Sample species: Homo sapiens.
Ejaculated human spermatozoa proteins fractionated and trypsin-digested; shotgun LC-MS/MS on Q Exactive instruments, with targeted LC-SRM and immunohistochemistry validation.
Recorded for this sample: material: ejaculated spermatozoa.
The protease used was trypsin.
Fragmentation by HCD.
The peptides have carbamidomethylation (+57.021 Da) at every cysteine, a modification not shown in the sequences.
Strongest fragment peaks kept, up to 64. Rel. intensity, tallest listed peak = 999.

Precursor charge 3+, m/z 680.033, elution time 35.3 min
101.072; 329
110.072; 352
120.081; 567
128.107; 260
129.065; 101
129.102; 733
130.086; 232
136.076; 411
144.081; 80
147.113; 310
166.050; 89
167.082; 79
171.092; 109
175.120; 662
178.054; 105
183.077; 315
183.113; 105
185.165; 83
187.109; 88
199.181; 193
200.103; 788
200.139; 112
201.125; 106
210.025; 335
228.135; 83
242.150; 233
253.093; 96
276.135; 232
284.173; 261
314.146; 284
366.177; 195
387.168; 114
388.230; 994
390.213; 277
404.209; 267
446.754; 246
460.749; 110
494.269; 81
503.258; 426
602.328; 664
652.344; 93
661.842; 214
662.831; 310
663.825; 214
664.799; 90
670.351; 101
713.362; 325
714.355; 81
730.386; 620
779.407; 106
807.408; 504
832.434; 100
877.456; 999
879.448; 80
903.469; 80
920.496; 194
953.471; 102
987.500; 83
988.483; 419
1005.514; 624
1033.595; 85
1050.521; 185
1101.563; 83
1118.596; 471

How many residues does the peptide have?
Length: 17 residues.

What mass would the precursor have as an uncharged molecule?
2037.077 Da, obtained as 3 × (m/z − 1.00728).

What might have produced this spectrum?
- AQNLKDHLIQFQVDVNR (high)

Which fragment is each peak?
877.456: y7, 388.230: y3, 200.103: b2, 602.328: y5, 175.120: y1, 1005.514: y8, 730.386: y6, 120.081: imm F, 807.408: b7, 1118.596: y9, 503.258: y4, 988.483: y8-NH3, 110.072: imm H, 101.072: imm Q, 713.362: y6-NH3, 183.077: b2-NH3, 314.146: b3, 404.209: b7++, 242.150: int IQ, 276.135: int QF, 366.177: int DHL, 920.496: b8, 200.139: int NL-CO, 460.749: b8++, 670.351: b6, 253.093: int DH, 652.344: b6-H2O, 228.135: int NL, 987.500: y8-H2O, 1101.563: y9-NH3, 494.269: int LKDH, 903.469: b8-NH3

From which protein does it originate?
Dynein axonemal heavy chain 3 (DNAH3, Q8TD57), residues 679 to 695.

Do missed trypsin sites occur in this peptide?
The count is 1, after K5.

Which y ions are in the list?
y1, y3, y4, y5, y6, y7, y8 and y9.